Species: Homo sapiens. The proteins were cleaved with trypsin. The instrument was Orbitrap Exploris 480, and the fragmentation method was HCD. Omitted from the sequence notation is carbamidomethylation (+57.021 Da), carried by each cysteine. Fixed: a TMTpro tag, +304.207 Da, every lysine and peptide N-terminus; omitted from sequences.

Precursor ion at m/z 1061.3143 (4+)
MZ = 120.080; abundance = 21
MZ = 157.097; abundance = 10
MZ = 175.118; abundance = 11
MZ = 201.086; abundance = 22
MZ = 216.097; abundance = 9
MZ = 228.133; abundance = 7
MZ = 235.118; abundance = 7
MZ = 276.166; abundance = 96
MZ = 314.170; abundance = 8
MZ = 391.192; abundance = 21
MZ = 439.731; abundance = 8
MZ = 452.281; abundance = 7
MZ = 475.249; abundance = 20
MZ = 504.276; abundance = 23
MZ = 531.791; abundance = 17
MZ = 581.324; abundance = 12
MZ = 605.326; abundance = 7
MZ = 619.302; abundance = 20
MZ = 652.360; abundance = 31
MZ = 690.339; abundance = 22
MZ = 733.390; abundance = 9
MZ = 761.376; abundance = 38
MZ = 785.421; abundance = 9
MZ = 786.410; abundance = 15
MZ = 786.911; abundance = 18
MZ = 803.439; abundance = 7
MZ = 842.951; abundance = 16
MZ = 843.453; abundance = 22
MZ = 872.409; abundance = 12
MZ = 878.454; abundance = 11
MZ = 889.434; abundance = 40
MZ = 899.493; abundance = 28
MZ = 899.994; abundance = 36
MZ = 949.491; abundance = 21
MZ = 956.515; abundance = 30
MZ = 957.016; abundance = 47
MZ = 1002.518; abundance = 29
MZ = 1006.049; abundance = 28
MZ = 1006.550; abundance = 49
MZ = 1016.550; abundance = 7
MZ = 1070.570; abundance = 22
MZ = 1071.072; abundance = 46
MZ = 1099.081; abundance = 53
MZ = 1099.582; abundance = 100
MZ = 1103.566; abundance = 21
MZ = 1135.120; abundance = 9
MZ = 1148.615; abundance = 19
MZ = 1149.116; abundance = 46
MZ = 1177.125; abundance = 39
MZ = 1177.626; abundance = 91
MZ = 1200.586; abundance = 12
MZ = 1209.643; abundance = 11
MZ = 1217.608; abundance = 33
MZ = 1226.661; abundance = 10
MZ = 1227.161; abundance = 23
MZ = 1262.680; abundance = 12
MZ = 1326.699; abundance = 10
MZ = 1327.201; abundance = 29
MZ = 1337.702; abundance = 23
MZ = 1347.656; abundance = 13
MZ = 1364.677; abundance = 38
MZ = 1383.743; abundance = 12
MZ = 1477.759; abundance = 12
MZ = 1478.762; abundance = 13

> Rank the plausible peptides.
FEAPEALFQPHLINVEGVGVAELLFNTIQAADIDTR [0.99]

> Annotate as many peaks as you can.
  175.12 y1+ +R
  276.17 y2+ +T
  391.19 y3+ +D
  504.28 y4+ +I
  619.30 y5+ +D
  690.34 y6+ +A
  761.38 y7+ +A
  889.43 y8+ +Q
  1002.52 y9+ +I
  1103.57 y10+ +T
  1217.61 y11+ +N
  1364.68 y12+ +F
  1477.76 y13+ +L
  452.28 b1+ +F
  581.32 b2+ +E
  652.36 b3+ +A
  878.45 b5+ +PE
  949.49 b6+ +A
  1209.64 b8+ +LF
  1337.70 b9+ +Q
  786.41 b11++ +PH
  842.95 b12++ +L
  899.49 b13++ +I
  956.52 b14++ +N
  1006.05 b15++ +V
  1070.57 b16++ +E
  1099.08 b17++ +G
  1148.62 b18++ +V
  1177.13 b19++ +G
  1226.66 b20++ +V
  1326.70 b22++ +AE
  872.41 y8-NH3+
  1200.59 y11-NH3+
  1347.66 y12-NH3+
  1327.20 y25-H2O++
  157.10 internal-GV
  201.09 internal-EA
  216.10 internal-NT
  228.13 internal-IN
  235.12 internal-PH
  314.17 internal-EAL
  120.08 Imm-F
  786.91 b11++ 13C
  843.45 b12++ 13C
  899.99 b13++ 13C
  957.02 b14++ 13C
  1006.55 b15++ 13C
  1071.07 b16++ 13C
  1099.58 b17++ 13C
  1149.12 b18++ 13C
  1177.63 b19++ 13C
  1227.16 b20++ 13C
  1478.76 y13+ 13C

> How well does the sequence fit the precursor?
Since the calculated m/z is 1061.3156, the error works out to -1.2 ppm.

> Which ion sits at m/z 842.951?
The peak at m/z 842.951 is assigned to b12++, which represents the first 12 residues (FEAPEALFQPHL), charge 2+.

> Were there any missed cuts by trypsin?
Count: 0.